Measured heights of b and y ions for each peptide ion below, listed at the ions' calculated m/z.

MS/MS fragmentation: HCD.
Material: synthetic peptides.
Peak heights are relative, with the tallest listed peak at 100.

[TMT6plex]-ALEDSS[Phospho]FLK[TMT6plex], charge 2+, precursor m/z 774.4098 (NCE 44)
301.207,100% = b1
376.276,81% = y1
414.291,38% = b2
489.360,24% = y2
543.334,26% = b3
636.428,10% = y3
658.361,65% = b4
745.393,8% = b5

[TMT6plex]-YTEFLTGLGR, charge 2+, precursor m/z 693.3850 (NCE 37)
175.119,72% = y1
232.140,15% = y2
393.234,64% = b1
402.246,24% = y4
494.281,23% = b2
503.294,22% = y5
616.378,17% = y6
623.324,90% = b3
763.446,54% = y7
770.392,100% = b4
883.476,50% = b5
892.489,22% = y8
984.524,26% = b6
993.536,68% = y9
1041.545,47% = b7
1154.630,11% = b8
1211.651,29% = b9

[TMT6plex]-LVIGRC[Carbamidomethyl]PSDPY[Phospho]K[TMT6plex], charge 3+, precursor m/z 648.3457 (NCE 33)
343.254,3% = b1
358.683,3% = y3^2
376.276,4% = y1
384.768,3% = b5^2
442.323,2% = b2
464.784,3% = b6^2
555.407,1% = b3
556.826,3% = b8^2
614.339,100% = b9^2
716.358,32% = y3

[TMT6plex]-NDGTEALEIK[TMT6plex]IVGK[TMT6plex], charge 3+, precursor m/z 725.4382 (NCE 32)
344.213,15% = b1
376.276,33% = y1
433.297,49% = y2
459.240,67% = b2
501.857,31% = y5^2
532.366,49% = y3
558.399,71% = y6^2
617.309,7% = b4
622.921,21% = y7^2
645.450,36% = y4
679.463,9% = y8^2
714.981,25% = y9^2
746.352,20% = b5
765.432,77% = b10^2
779.503,12% = y10^2
817.389,15% = b6
821.974,60% = b11^2
830.026,5% = y11^2
858.537,100% = y12^2
871.509,63% = b12^2
900.019,19% = b13^2
916.051,15% = y13^2
930.473,13% = b7
1002.708,13% = y5
1059.516,42% = b8
1172.600,9% = b9

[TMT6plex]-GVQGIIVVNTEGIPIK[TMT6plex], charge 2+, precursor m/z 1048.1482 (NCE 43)
287.192,31% = b1
376.276,70% = y1
386.260,34% = b2
489.360,10% = y2
514.319,34% = b3
571.340,71% = b4
586.413,100% = y3
684.424,73% = b5
699.497,4% = y4
756.518,5% = y5
797.508,55% = b6
885.561,1% = y6
896.577,30% = b7
986.608,1% = y7
995.645,11% = b8
1100.651,1% = y8
1109.688,5% = b9
1339.778,1% = b11
1396.800,3% = b12

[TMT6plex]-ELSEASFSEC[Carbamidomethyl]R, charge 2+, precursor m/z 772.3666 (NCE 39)
175.119,58% = y1
335.150,78% = y2
359.213,100% = b1
464.192,6% = y3
472.297,30% = b2
551.224,13% = y4
559.329,32% = b3
688.371,55% = b4
698.293,14% = y5
759.409,49% = b5
785.325,22% = y6
846.441,59% = b6
856.362,31% = y7
985.404,10% = y8
993.509,15% = b7
1072.436,31% = y9
1080.541,10% = b8
1185.521,45% = y10
1209.584,14% = b9